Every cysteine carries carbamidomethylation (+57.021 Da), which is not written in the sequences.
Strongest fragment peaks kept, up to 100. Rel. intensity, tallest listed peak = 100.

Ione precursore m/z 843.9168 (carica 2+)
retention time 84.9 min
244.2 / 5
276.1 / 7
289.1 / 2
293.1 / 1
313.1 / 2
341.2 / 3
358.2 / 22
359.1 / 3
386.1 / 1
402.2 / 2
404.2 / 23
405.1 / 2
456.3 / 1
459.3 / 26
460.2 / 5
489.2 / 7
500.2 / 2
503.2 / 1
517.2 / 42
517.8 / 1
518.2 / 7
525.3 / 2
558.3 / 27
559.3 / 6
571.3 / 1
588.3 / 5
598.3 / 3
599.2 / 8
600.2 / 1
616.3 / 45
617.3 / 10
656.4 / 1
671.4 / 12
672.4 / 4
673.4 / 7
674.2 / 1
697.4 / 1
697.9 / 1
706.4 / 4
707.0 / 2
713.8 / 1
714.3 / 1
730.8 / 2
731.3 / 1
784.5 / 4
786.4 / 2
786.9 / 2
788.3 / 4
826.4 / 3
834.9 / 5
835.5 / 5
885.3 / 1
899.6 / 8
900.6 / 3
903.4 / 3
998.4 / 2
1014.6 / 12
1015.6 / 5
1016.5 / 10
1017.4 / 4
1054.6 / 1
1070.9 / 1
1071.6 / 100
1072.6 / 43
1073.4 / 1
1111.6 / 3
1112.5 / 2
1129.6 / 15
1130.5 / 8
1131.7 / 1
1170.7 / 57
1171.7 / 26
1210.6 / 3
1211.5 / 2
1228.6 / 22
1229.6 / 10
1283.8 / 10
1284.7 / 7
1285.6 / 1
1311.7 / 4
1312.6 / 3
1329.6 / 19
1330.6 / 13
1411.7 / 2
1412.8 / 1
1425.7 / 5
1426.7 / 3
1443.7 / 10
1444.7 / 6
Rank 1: DCQIVGDDLLVTNPK
Certainty: firm
PTMs: only the fixed ones
Theoretical neutral mass: 1685.8294 Da
Mass error: -6.2 ppm
Matched intensity: 91%
Protein: phosphopyruvate hydratase (AB1Y20_011702, A0AB34IJ96)
Order taken from the database: P14-K15
What each peak is: 1071.6 -> y10; 1170.7 -> y11; 616.3 -> b5; 1072.6 -> y10 isotope; 517.2 -> b4; 558.3 -> y5; 1171.7 -> y11 isotope; 459.3 -> y4; 404.2 -> b3; 1228.6 -> b11; 358.2 -> y3; 1329.6 -> b12; 1129.6 -> b10; 1330.6 -> b12 isotope; 1014.6 -> y9; 671.4 -> y6; 1283.8 -> y12; 1229.6 -> b11 isotope; 1016.5 -> b9; 617.3 -> b5 isotope; 1443.7 -> b13; 1130.5 -> b10 isotope; 599.2 -> b5-NH3; 899.6 -> y8; 673.4 -> b6; 1284.7 -> y12 isotope; 276.1 -> b2; 489.2 -> a4; 1444.7 -> b13 isotope; 559.3 -> y5 isotope; 588.3 -> a5; 1015.6 -> y9 isotope; 244.2 -> y2; 834.9 -> parent-H2O++; 1425.7 -> b13-H2O; 460.2 -> y4 isotope; 706.4 -> y13++; 784.5 -> y7; 1311.7 -> b12-H2O; 788.3 -> b7; 672.4 -> y6 isotope; 1017.4 -> b9 isotope; 1111.6 -> b10-H2O; 359.1 -> y3 isotope; 1210.6 -> b11-H2O; 598.3 -> b5-H2O; 900.6 -> y8 isotope; 341.2 -> y3-NH3; 903.4 -> b8; 500.2 -> b4-NH3; 786.4 -> y14++; 405.1 -> b3 isotope; 600.2 -> b5-NH3 isotope; 674.2 -> b6 isotope

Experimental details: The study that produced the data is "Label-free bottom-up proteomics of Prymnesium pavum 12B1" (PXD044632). The sample comes from Prymnesium parvum. Recorded for this sample: strain: 12B1; material: lyophilized cell pellet; extract: tryptic peptides (urea/SDS lysate). The proteins underwent trypsin digestion. The instrument in this experiment was Orbitrap Fusion; ions were fragmented by CID. Fragment masses are of low resolution, good to about 0.5 m/z.